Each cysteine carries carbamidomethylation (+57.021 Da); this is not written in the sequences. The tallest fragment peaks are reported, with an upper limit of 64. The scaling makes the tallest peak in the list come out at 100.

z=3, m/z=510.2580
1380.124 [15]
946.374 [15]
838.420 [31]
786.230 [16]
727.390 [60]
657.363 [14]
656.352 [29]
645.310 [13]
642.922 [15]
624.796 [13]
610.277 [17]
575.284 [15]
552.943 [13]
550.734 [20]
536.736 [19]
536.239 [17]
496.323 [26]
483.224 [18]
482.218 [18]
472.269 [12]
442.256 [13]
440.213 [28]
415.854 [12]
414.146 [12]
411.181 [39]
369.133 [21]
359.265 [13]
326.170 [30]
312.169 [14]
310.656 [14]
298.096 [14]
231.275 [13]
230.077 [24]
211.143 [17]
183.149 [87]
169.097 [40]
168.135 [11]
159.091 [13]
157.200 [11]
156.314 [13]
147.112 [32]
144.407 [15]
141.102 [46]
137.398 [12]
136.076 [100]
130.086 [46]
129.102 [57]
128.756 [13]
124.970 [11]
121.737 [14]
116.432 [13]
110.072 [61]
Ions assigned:
* 147.112 = y1 +K
* 359.265 = y3 +LV
* 496.323 = y4 +H
* 656.352 = y5 +C
* 727.390 = y6 +A
* 169.097 = b2 +AP
* 129.102 = y1-H2O
* 130.086 = y1-NH3
* 838.420 = y7-NH3
* 141.102 = a2
* 326.170 = internal PID
* 369.133 = internal ACH
* 411.181 = internal CHL
* 440.213 = internal PIDN
* 482.218 = internal ACHL
* 110.072 = imm H
* 136.076 = imm Y
Rank 1: APIDNYQACHLVK
ID confidence: high
PTMs: only the fixed ones; Chemical formula: C67H105N19O20S; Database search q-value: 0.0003; Observed mass: 1527.752 Da

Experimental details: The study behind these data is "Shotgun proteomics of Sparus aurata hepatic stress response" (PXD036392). Species sampled: Sparus aurata. Conditions of this sample: material: liver; trial: overcrowding; time: 54 days. Peptides were produced with trypsin as the protease. The data come from Q Exactive.